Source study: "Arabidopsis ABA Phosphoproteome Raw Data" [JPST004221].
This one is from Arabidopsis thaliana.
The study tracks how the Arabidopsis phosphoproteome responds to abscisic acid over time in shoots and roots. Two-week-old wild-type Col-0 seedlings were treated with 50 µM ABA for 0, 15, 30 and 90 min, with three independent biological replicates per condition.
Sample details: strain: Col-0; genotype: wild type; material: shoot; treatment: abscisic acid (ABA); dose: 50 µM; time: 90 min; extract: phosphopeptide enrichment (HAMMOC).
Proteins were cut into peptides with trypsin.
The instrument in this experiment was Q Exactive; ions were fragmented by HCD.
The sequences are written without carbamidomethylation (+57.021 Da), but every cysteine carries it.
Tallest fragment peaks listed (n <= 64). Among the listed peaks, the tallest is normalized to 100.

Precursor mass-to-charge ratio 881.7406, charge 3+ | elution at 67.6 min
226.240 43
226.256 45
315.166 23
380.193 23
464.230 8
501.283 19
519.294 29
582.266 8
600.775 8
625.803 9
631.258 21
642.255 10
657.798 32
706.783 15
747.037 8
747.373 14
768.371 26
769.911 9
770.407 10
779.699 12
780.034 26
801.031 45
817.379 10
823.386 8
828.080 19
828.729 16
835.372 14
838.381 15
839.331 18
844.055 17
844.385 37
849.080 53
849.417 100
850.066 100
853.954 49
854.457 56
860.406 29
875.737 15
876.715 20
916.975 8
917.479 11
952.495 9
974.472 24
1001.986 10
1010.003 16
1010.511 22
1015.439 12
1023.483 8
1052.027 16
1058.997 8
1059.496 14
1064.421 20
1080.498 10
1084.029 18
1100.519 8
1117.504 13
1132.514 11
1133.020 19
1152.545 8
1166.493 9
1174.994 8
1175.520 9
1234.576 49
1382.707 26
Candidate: IEHM(+15.99)DAGS(+79.97)PARPTPIPNGIEAMSR (prob. 90%)
Modified residues: oxidation on M4 and phosphorylation on S8 | Formula: C107H176N33O39PS2 | Calculated monoisotopic mass: 2642.1982 Da | Intensity explained: 47% | Bond coverage: 9 of 23 | Stretches of unproven order: I1-E2, A6-S8, P9-A10, P12-I15, P16-E20, A21-R24
Assignments:
464.230 → y_4
974.472 → y_9
1382.707 → y_13
769.911 → y_14++
853.954 → y_16++
1058.997 → y_20++
1132.514 → y_21++
801.031 → y_22+++
380.193 → b_3
642.255 → b_5
631.258 → b_11++
835.372 → b_15++
916.975 → y_18-H3PO4++
952.495 → y_19-H3PO4++
1010.003 → y_20-H3PO4++
1100.519 → y_21-CH4SO++
839.331 → b_8-H3PO4
582.266 → b_11-H3PO4++
1117.504 → b_21-NH3++
849.080 → p-H3PO4+++
860.406 → p-CH4SO+++
875.737 → p-H2O+++
770.407 → y_14++ isotope
849.417 → p-H3PO4+++ isotope
854.457 → y_16++ isotope
917.479 → y_18-H3PO4++ isotope
1010.511 → y_20-H3PO4++ isotope
1059.496 → y_20++ isotope
1133.020 → y_21++ isotope